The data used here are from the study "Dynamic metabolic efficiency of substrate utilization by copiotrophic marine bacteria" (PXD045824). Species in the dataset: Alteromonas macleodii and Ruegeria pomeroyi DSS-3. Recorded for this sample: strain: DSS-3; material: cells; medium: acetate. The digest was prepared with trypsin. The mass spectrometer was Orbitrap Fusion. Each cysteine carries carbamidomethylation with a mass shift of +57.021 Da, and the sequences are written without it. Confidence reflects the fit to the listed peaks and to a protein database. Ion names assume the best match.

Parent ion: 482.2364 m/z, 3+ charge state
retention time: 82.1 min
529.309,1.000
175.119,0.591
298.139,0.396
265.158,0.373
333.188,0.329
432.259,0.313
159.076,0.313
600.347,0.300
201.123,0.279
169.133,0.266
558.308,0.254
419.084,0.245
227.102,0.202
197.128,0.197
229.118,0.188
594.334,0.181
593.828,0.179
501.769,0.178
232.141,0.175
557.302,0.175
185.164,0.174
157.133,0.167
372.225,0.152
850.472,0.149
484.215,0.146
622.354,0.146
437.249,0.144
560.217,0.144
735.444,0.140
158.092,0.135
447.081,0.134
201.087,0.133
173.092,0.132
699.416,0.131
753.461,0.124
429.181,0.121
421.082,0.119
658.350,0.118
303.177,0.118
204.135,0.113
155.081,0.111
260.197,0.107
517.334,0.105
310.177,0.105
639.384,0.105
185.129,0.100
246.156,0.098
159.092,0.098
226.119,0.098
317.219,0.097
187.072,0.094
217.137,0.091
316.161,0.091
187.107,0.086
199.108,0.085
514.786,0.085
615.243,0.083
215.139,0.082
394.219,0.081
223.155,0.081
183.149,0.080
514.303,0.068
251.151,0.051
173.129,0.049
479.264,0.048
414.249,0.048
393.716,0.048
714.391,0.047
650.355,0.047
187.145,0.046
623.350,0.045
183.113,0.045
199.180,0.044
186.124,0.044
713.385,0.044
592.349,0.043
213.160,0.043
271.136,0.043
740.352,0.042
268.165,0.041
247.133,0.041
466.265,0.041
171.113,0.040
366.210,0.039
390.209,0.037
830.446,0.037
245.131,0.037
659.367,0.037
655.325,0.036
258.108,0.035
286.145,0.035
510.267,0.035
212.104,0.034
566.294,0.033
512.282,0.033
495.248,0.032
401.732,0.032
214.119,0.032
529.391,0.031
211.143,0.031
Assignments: 529.309 -> y5 | 175.119 -> y1 | 298.139 -> internal APE | 265.158 -> y5++ | 333.188 -> y3 | 432.259 -> y4 | 159.076 -> a2 | 600.347 -> y6 | 232.141 -> y2 | 560.217 -> internal PEAMM | 158.092 -> y1-NH3 | 699.416 -> y7 | 429.181 -> internal PEAM | 187.072 -> b2 | 316.161 -> y3-NH3 | 615.243 -> b6 | 414.249 -> y4-H2O | 268.165 -> internal VAP | 830.446 -> y8 | 512.282 -> y5-NH3
Top candidate: DAPEAMMVAPVTGR
Reliability: 99%
Competing matches: none found
Theoretical neutral mass: 1443.6850 Da
Precursor mass error: +1.6 ppm
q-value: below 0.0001
Precursor neutral mass: 1443.687 Da
Likely interfering peptide: IDLGVGVYK, 2+, precursor 482.28. Ions: 229.118 -> b2 | 310.177 -> y2 | 466.265 -> y4 | 622.354 -> y6 | 735.444 -> y7 | 850.472 -> y8